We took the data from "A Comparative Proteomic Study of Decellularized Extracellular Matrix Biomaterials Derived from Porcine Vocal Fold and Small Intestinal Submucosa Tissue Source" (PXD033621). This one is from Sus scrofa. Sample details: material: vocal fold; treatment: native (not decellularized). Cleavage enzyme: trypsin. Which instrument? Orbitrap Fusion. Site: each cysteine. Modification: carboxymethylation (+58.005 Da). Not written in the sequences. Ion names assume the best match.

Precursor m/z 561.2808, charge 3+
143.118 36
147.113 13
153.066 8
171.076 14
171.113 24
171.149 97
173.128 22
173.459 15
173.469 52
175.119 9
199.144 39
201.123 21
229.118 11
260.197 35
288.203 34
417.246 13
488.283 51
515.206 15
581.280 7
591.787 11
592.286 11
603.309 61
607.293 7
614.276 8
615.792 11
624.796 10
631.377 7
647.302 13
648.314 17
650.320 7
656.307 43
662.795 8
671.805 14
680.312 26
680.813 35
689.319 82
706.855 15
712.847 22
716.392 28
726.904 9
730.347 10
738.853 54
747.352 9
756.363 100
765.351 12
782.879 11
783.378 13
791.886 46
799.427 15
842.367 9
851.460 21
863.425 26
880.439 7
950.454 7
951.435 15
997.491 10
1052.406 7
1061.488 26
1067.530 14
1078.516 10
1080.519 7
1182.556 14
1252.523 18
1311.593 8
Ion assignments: y13++ (756.363); y14++ (791.886); y11++ (656.307); a2 (143.118); y2 (260.197); b2 (171.113); y12++ (712.847); y7 (851.460); y10 (1182.556); y9 (1067.530); y11-H2O++ (647.302); y14-NH3++ (783.378); y1 (147.113); y10++ iso1 (592.286); y10++ (591.787); y14-H2O++ (782.879); y13-H2O++ (747.352); y11 (1311.593); y5 (631.377); b11-H2O++ (581.280)
Assignment: VASLEDSEGYKQDLK
P(correct): 0.99
Mods: none
Precursor error: -0.0 ppm
Matched intensity: 32%
Bond coverage: 10 of 14
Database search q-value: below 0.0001
Observed mass: 1680.821 Da
Residues the ladder does not order: S7-E8, G9-Y10, K11-D13